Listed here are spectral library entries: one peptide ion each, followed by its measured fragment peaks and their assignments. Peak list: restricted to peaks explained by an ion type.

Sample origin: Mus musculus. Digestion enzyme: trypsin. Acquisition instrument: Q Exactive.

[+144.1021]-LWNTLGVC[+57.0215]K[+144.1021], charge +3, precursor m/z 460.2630
• 451.246 — 100 [y2],
• 607.336 — 58 [y4],
• 558.316 — 45 [b3],
• 291.215 — 39 [y1],
• 641.354 — 37 [b4-H2O],
• 659.364 — 23 [b4],
• 258.193 — 22 [b1],
• 145.108 — 17 [intact tag],
• 129.102 — 15 [internal-GV-CO],
• 444.273 — 11 [b2],
• 550.315 — 10 [y3],
• 434.219 — 8 [y2-NH3],
• 230.198 — 8 [a1],
• 133.043 — 7 [Imm-C(cam)],
• 530.321 — 7 [a3],
• 631.371 — 7 [a4],
• 829.470 — 7 [b6],
• 226.127 — 6 [y2^2],
• 433.236 — 3 [y2-H2O],
• 217.613 — 3 [y2-NH3^2],
• 720.421 — 3 [y5],
• 159.092 — 2 [Imm-W],
• 157.097 — 2 [internal-GV],
• 754.438 — 2 [b5-H2O],
• 772.448 — 2 [b5],
• 416.278 — 1 [a2],
• 301.130 — 1 [internal-WN],
• 812.448 — 1 [b6-NH3],
• 275.661 — 1 [y3^2],
• 811.459 — 1 [b6-H2O],
• 744.454 — 1 [a5]
Probability: 0.99